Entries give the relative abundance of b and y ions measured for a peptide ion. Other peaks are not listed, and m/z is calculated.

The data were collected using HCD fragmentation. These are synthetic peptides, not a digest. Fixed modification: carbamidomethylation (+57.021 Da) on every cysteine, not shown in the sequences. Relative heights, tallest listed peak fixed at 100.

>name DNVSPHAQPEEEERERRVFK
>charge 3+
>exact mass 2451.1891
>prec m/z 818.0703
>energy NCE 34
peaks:
Peak: 147.113 / 3.00 y1
Peak: 230.077 / 100.00 b2
Peak: 329.146 / 24.00 b3
Peak: 353.230 / 4.00 y5(2+)
Peak: 416.178 / 10.00 b4
Peak: 495.801 / 5.00 y7(2+)
Peak: 549.351 / 6.00 y4
Peak: 560.323 / 11.00 y8(2+)
Peak: 624.844 / 7.00 y9(2+)
Peak: 650.289 / 5.00 b6
Peak: 689.365 / 7.00 y10(2+)
Peak: 705.452 / 9.00 y5
Peak: 721.326 / 7.00 b7
Peak: 753.887 / 4.00 y11(2+)
Peak: 802.413 / 36.01 y12(2+)
Peak: 834.494 / 3.00 y6
Peak: 866.442 / 18.99 y13(2+)
Peak: 901.961 / 52.00 y14(2+)
Peak: 970.490 / 22.00 y15(2+)
Peak: 990.596 / 3.00 y7
Peak: 1019.017 / 73.00 y16(2+)
Peak: 1062.533 / 34.01 y17(2+)

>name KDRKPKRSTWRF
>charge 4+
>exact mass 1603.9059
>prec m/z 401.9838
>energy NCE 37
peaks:
Peak: 166.086 / 10.94 y1
Peak: 200.619 / 3.12 b3(2+)
Peak: 244.129 / 1.56 b2
Peak: 305.161 / 9.38 y4(2+)
Peak: 313.193 / 4.69 b5(2+)
Peak: 322.187 / 12.50 y2
Peak: 359.870 / 7.81 y8(3+)
Peak: 400.230 / 45.31 b3
Peak: 402.568 / 1.56 y9(3+)
Peak: 426.727 / 6.25 y6(2+)
Peak: 428.583 / 3.12 b10(3+)
Peak: 454.602 / 39.06 y10(3+)
Peak: 490.775 / 23.44 y7(2+)
Peak: 492.944 / 100.00 y11(3+)
Peak: 508.267 / 20.31 y3
Peak: 539.301 / 60.94 y8(2+)
Peak: 603.349 / 17.19 y9(2+)
Peak: 609.314 / 9.38 y4
Peak: 625.378 / 6.25 b5
Peak: 696.346 / 20.31 y5

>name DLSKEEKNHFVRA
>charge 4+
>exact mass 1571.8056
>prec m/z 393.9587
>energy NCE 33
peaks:
Peak: 229.118 / 12.00 b2
Peak: 246.156 / 20.00 y2
Peak: 315.180 / 31.01 y5(2+)
Peak: 345.224 / 64.99 y3
Peak: 372.201 / 28.00 y6(2+)
Peak: 419.895 / 20.00 y10(3+)
Peak: 436.248 / 27.00 y7(2+)
Peak: 443.226 / 33.01 b11(3+)
Peak: 448.905 / 99.02 y11(3+)
Peak: 492.293 / 100.00 y4
Peak: 500.770 / 17.00 y8(2+)
Peak: 565.291 / 91.02 y9(2+)
Peak: 629.352 / 79.98 y5
Peak: 664.336 / 10.00 b11(2+)
Peak: 672.855 / 25.00 y11(2+)
Peak: 743.395 / 33.01 y6

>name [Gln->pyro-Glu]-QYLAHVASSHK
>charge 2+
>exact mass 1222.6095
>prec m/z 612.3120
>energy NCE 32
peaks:
Peak: 147.113 / 39.99 y1
Peak: 275.103 / 2.00 b2
Peak: 284.172 / 22.00 y2
Peak: 371.204 / 13.00 y3
Peak: 383.204 / 70.02 y7(2+)
Peak: 383.698 / 22.00 b7(2+)
Peak: 388.187 / 50.00 b3
Peak: 418.722 / 35.01 y8(2+)
Peak: 458.236 / 26.00 y4
Peak: 459.224 / 7.00 b4
Peak: 475.264 / 15.00 y9(2+)
Peak: 529.273 / 87.99 y5
Peak: 539.259 / 14.00 b10(2+)
Peak: 556.796 / 2.00 y10(2+)
Peak: 596.283 / 100.00 b5
Peak: 628.341 / 79.98 y6
Peak: 695.351 / 46.00 b6
Peak: 765.400 / 52.00 y7
Peak: 766.388 / 39.99 b7
Peak: 836.437 / 26.00 y8
Peak: 853.420 / 9.00 b8
Peak: 940.452 / 9.00 b9
Peak: 949.521 / 2.00 y9
Peak: 1077.511 / 8.00 b10